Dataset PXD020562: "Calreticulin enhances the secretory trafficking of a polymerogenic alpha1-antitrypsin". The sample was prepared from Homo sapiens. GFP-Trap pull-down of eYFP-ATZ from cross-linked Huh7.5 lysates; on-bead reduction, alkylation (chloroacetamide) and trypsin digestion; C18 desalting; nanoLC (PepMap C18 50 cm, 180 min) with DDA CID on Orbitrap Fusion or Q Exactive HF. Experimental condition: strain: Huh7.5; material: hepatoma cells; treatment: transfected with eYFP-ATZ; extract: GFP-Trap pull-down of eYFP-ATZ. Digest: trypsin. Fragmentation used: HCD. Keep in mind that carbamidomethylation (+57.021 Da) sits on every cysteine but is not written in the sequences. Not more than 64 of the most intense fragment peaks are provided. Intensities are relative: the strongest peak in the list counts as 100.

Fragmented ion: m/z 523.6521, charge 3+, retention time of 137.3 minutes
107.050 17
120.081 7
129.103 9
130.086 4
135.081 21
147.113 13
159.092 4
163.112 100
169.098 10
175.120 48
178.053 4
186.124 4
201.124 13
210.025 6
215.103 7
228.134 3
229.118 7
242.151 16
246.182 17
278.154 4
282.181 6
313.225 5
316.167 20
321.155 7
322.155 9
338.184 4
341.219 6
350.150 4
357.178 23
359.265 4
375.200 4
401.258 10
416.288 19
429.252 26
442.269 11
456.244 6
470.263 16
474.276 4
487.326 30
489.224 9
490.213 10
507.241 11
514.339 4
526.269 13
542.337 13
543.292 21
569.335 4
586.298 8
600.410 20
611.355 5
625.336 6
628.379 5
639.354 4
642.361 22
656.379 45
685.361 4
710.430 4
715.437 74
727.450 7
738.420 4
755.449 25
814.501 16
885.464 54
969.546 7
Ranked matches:
1. IPAFLNVVDIAGLVK (prob. 0.99)
Chemical formula: C75H125N17O19; Monoisotopic mass: 1567.9338 Da; Error: +0.4 ppm; Share of listed intensity explained: 52%; Backbone bonds with an ion: 12 of 14; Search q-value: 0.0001
Annotated peaks:
107.050 17 n/a
120.081 7 imm. F
129.103 9 y1-H2O
130.086 4 y1-NH3
135.081 21 n/a
147.113 13 y1
159.092 4 n/a
163.112 100 n/a
169.098 10 n/a
175.120 48 n/a
178.053 4 n/a
186.124 4 n/a
201.124 13 n/a
210.025 6 n/a
215.103 7 n/a
228.134 3 n/a
229.118 7 n/a
242.151 16 internal IAG
246.182 17 y2
278.154 4 n/a
282.181 6 b3
313.225 5 n/a
316.167 20 internal PAF
321.155 7 n/a
322.155 9 n/a
338.184 4 n/a
341.219 6 internal AGLV
350.150 4 n/a
357.178 23 internal DIAG
359.265 4 y3
375.200 4 n/a
401.258 10 a4
416.288 19 y4
429.252 26 b4
442.269 11 n/a
456.244 6 n/a
470.263 16 n/a
474.276 4 internal FLNV
487.326 30 y5
489.224 9 n/a
490.213 10 n/a
507.241 11 n/a
514.339 4 a5
526.269 13 n/a
542.337 13 b5
543.292 21 internal PAFLN
569.335 4 n/a
586.298 8 n/a
600.410 20 y6
611.355 5 n/a
625.336 6 n/a
628.379 5 n/a
639.354 4 b6-NH3
642.361 22 internal PAFLNV
656.379 45 b6
685.361 4 n/a
710.430 4 n/a
715.437 74 y7
727.450 7 a7
738.420 4 b7-NH3
755.449 25 b7
814.501 16 y8
885.464 54 n/a
969.546 7 b9